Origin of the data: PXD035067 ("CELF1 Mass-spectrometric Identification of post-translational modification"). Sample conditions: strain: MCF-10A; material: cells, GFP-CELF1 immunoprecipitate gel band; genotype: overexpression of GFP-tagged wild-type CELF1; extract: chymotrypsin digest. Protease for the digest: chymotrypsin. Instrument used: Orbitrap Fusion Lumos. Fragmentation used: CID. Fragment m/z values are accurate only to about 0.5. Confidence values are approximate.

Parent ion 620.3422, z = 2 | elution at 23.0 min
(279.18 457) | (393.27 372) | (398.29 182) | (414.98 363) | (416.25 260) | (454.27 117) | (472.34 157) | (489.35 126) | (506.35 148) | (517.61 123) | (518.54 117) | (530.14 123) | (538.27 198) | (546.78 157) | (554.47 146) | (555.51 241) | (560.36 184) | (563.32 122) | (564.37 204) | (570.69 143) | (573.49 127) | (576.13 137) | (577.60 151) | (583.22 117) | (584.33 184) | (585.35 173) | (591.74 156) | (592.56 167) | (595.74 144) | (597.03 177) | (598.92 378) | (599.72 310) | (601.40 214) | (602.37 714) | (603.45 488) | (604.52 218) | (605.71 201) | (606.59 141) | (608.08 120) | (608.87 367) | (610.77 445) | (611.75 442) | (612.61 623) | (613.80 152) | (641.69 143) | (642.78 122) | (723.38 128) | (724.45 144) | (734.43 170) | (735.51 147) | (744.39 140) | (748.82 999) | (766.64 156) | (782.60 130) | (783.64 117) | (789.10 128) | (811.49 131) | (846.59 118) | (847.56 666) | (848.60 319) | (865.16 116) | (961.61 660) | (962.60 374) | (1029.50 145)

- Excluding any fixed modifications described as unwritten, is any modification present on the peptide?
  No.

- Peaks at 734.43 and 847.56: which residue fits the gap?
  The spacing comes out at 113.13. That corresponds to leucine or isoleucine (L/I), residue mass 113.08.

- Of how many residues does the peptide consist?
  Residues: 11.

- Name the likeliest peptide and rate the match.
  RAVPNPVINPY - confident, 99%

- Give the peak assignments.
  279.18 y2 | 393.27 y3 | 506.35 y4 | 538.27 b5 | 734.43 b7 | 847.56 b8 | 848.60 b8 M+1 | 961.61 b9 | 962.60 b9 M+1

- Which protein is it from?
  Polyadenylate-binding protein 1 (PABPC1, P11940), residues 390 to 400.